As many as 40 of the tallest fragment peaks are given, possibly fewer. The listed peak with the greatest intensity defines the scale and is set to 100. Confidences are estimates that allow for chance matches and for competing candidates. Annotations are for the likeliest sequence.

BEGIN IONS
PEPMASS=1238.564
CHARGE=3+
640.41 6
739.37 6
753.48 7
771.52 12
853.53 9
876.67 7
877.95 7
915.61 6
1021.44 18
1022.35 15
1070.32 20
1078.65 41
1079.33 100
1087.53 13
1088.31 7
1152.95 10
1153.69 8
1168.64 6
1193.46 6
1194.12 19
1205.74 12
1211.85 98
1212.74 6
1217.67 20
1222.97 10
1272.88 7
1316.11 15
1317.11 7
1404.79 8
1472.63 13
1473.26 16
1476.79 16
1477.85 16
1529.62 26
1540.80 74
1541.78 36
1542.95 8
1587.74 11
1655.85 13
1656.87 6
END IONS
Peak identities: y12 (1540.80), b21-H2O²⁺ (1078.65), y12 13C (1541.78), y27²⁺ (1529.62), y23²⁺ (1316.11), y26²⁺ (1472.63), y13 (1655.85), b21²⁺ (1087.53), y31³⁺ (1152.95), y7 (853.53), b11-NH3 (1153.69), b17-H2O²⁺ (876.67), y23³⁺ (877.95), b7-NH3 (753.48), y22²⁺ (1272.88), b6-NH3 (640.41), y13 13C (1656.87), y20²⁺ (1193.46), y9 (1168.64)
Peptide matches:
1) QEGVKDLPSESSAPTKDSSDDPQM[Oxidation]WESSEVLYR - strong
Formula: C156H241N41O62S
Intensity explained: 42%
Cleavages seen: 10 of 32
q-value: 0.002
Species: Mus musculus

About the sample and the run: Material from Mus musculus was analysed. The study identifies proteins that bind PDZD8 in mouse Neuro2A cells. The FLAG-PDZD8 complex was immunopurified from cells stably expressing FLAG-PDZD8 or a control vector, separated by SDS-PAGE and analysed by shotgun proteomics; proteins found in the control were subtracted. Experimental condition: strain: Neuro2A; material: cells; extract: anti-FLAG immunoprecipitate, SDS-PAGE separated. The protease used was trypsin. The instrument was LTQ Orbitrap. MS2 resolution: low (0.5 m/z tolerance).